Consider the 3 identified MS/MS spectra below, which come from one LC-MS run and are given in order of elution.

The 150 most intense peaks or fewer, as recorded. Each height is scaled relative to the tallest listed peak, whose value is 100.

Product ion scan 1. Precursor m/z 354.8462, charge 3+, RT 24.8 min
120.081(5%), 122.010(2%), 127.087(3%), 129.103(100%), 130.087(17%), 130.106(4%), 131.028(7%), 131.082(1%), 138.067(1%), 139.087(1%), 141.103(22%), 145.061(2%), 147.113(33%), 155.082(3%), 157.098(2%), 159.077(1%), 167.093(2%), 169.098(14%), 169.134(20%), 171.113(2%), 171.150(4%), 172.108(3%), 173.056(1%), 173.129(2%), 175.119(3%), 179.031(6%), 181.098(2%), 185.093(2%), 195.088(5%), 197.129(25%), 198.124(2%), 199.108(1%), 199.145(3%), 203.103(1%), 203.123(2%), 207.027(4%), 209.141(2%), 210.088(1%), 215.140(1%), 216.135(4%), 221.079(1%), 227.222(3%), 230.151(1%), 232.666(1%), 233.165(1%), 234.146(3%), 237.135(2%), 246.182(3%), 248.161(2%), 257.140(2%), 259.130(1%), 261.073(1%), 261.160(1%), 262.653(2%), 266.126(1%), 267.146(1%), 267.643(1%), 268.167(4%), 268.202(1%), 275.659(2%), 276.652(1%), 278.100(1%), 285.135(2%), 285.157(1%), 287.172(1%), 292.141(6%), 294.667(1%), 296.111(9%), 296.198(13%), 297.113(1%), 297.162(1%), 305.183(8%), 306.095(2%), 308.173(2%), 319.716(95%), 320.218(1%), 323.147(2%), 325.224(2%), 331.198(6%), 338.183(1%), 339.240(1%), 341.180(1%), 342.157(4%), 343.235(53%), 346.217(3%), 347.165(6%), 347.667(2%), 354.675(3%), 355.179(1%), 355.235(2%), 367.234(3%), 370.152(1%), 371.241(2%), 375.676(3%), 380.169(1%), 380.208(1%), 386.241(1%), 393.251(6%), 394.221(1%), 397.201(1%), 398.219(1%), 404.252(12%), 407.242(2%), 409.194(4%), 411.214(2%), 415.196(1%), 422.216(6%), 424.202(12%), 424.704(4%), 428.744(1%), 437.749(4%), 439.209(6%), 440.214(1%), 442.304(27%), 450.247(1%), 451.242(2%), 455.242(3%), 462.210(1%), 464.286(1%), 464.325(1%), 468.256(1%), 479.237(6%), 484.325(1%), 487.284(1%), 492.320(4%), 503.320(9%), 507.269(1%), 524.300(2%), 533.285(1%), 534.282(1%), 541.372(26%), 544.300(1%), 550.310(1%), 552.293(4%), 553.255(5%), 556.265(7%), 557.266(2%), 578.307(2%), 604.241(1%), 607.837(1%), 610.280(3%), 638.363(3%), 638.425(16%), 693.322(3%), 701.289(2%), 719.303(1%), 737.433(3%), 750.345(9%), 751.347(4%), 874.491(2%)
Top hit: SKPGHFLC[+45.9877]K
Estimated confidence: good, 90%
Identified fragments:
imm(F)	120.08
y1-H2O	129.10
y1-NH3	130.09
y1-H2O isotope	130.11
y1	147.11
b3++	157.10
b2-H2O	198.12
b2-NH3	199.11
b2	216.14
y2-H2O	278.10
y2	296.11
y2 isotope	297.11
y5++	347.17
y5++ isotope	347.67
y6++	375.68
y3	409.19
y7++	424.20
y7++ isotope	424.70
b5	507.27
y4	556.27
y4 isotope	557.27
y5	693.32
y6	750.35
y6 isotope	751.35

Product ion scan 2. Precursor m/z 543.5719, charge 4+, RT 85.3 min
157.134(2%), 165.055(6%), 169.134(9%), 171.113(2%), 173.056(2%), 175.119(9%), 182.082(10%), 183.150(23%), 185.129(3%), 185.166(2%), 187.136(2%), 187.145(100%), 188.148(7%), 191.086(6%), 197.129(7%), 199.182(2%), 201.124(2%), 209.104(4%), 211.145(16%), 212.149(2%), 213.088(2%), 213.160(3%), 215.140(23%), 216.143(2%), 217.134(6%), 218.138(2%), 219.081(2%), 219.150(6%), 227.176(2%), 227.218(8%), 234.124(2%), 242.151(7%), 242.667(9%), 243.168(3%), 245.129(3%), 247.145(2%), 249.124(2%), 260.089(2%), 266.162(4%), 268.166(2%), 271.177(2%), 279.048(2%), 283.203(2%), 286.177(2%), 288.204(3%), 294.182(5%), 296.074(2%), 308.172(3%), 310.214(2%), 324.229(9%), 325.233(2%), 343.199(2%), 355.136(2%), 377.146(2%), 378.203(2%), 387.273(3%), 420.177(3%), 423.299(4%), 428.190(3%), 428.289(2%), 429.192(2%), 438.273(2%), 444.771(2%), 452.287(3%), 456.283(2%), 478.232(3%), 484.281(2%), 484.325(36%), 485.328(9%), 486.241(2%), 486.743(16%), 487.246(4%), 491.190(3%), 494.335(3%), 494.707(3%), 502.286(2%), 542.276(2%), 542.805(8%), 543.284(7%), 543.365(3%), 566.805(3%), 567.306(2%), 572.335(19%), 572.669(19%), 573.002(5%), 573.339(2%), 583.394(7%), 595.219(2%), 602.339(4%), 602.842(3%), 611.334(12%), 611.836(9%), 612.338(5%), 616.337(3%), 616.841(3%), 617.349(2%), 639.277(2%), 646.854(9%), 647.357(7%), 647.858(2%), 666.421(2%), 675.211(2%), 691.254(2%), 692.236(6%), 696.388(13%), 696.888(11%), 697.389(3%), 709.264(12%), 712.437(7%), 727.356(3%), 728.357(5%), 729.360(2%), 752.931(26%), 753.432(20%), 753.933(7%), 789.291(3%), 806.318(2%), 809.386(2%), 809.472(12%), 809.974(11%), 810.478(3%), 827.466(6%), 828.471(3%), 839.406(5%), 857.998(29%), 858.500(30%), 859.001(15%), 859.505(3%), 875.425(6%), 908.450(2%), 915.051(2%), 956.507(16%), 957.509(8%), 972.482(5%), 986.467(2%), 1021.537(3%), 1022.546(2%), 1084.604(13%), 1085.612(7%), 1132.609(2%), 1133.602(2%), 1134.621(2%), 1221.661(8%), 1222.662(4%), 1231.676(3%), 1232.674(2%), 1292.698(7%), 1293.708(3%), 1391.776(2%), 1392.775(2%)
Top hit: TLAGLPLLVAHKEDEVPVLR with an M+1 precursor
Estimated confidence: firm, 99%
Cleavages seen: 18 of 19
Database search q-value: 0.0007
Identified fragments:
LA-CO internal	157.13
GL internal	171.11
y1	175.12
LP-CO internal	183.15
LA internal	185.13
LV-CO internal	185.17
a2	187.15
a2 isotope	188.15
b2-H2O	197.13
LL-CO internal	199.18
AH internal	209.10
LP internal	211.15
LP internal isotope	212.15
LV internal	213.16
b2	215.14
b2 isotope	216.14
LL internal	227.18
LAG internal	242.15
y4++	242.67
y4++ isotope	243.17
HK internal	266.16
b3-H2O	268.17
y2-NH3	271.18
b3	286.18
y2	288.20
VAH internal	308.17
PVL internal	310.21
LPL internal	324.23
LPL internal isotope	325.23
b4	343.20
y3	387.27
PLLV internal	423.30
a5	428.29
b5-H2O	438.27
b5	456.28
y4	484.33
y4 isotope	485.33
PLLVA internal	494.34
y13+++	502.29
y15+++	572.34
y15+++ isotope	572.67
y15+++ 2nd isotope	573.00
y15+++ 3rd isotope	573.34
y5	583.39
y10++	611.33
y10++ isotope	611.84
y10++ 2nd isotope	612.34
y11++	646.85
y11++ isotope	647.36
y11++ 2nd isotope	647.86
b7	666.42
y12++	696.39
y12++ isotope	696.89
y12++ 2nd isotope	697.39
y6	712.44
y13++	752.93
y13++ isotope	753.43
y13++ 2nd isotope	753.93
y14++	809.47
y14++ isotope	809.97
y14++ 2nd isotope	810.48
y7	827.47
y7 isotope	828.47
y15++	858.00
y15++ isotope	858.50
y15++ 2nd isotope	859.00
y15++ 3rd isotope	859.51
y8	956.51
y8 isotope	957.51
y9	1084.60
y9 isotope	1085.61
y10	1221.66
y10 isotope	1222.66
y11	1292.70
y11 isotope	1293.71
y12	1391.78
y12 isotope	1392.78

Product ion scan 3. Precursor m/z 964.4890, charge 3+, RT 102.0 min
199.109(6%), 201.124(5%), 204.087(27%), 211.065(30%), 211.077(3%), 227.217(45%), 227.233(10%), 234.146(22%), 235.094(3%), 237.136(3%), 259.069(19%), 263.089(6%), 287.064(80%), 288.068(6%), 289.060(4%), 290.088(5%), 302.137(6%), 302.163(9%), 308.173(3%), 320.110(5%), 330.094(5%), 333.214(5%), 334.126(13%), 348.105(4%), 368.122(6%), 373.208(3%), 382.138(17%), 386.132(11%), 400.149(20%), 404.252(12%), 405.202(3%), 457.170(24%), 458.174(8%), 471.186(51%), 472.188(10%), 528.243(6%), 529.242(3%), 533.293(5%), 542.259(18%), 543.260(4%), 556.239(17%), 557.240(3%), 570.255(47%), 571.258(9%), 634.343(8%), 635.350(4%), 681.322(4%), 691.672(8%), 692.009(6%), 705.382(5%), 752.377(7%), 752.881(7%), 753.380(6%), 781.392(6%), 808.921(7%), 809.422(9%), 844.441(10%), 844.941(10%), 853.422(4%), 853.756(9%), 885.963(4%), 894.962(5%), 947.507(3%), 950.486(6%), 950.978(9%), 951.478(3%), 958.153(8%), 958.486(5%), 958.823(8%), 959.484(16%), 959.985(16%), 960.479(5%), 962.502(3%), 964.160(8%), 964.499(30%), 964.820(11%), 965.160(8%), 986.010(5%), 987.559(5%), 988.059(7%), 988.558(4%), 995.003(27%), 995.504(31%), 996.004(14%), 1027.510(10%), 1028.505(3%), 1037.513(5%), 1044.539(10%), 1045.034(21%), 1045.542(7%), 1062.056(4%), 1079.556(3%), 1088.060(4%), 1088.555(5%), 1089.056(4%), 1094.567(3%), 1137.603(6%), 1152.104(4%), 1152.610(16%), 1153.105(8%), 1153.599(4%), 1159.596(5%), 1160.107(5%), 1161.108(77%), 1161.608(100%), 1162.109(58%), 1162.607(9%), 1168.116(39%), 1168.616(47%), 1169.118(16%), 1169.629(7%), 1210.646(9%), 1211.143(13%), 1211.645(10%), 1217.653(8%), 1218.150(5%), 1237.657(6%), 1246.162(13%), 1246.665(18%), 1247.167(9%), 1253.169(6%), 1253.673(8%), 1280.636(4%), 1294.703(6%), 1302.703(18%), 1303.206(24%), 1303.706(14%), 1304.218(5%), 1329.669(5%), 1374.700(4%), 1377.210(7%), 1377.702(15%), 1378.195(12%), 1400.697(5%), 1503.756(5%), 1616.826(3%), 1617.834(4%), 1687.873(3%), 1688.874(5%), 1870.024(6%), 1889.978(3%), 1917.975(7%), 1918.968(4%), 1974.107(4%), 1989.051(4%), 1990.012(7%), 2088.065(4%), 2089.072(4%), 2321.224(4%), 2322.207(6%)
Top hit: HC[+45.9877]IAVPTC[+45.9877]PAELLRPIHEIATEAVSK with an M+1 precursor
Estimated confidence: good, 90%
Identified fragments:
PT internal	199.11
y2	234.15
C[+45.9877]I-CO internal	235.09
a2	259.07
C[+45.9877]I internal	263.09
b2	287.06
b2 isotope	288.07
ATE internal	302.14
PTC[+45.9877]-H2O internal	330.09
y3	333.21
C[+45.9877]IA internal	334.13
PTC[+45.9877] internal	348.11
b3-H2O	382.14
b3	400.15
y4	404.25
b4	471.19
b4 isotope	472.19
y5	533.29
a5	542.26
a5 isotope	543.26
b5	570.26
b5 isotope	571.26
y6	634.34
y6 isotope	635.35
y7	705.38
y9	947.51
parent-H2O+++	958.15
parent-H2O+++ isotope	958.49
parent-H2O+++ 2nd isotope	958.82
parent+++	964.16
parent+++ isotope	964.50
y18++	987.56
y18++ isotope	988.06
y18++ 2nd isotope	988.56
y19++	1062.06
y21-H2O++	1152.10
y21-H2O++ isotope	1152.61
y21-H2O++ 2nd isotope	1153.11
y21-H2O++ 3rd isotope	1153.60
y21++	1161.11
y21++ isotope	1161.61
y21++ 2nd isotope	1162.11
y21++ 3rd isotope	1162.61
y22++	1210.65
y22++ isotope	1211.14
y22++ 2nd isotope	1211.65
y23-NH3++	1237.66
y23++	1246.16
y23++ isotope	1246.67
y23++ 2nd isotope	1247.17
y12	1294.70
y24++	1302.70
y24++ isotope	1303.21
y24++ 2nd isotope	1303.71
y24++ 3rd isotope	1304.22
y25++	1377.21
y25++ isotope	1377.70
y25++ 2nd isotope	1378.20
y18	1974.11
y21	2321.22

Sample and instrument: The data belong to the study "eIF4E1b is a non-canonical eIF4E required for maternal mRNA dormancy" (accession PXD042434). Sampled organism(s): Danio rerio. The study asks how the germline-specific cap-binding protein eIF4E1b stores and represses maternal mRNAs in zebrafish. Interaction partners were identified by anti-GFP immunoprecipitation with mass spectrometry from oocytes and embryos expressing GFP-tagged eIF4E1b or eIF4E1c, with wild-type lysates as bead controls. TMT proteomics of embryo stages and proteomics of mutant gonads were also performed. Anti-GFP agarose immunoprecipitation from oocyte or embryo lysates, on-bead tryptic digestion; nanoLC (PepMap C18, 120 min gradient) on Orbitrap Exploris 480 or Orbitrap Eclipse with FAIMS, data-dependent acquisition. Enzymatic digestion was performed using trypsin. The peptide ions were fragmented by HCD.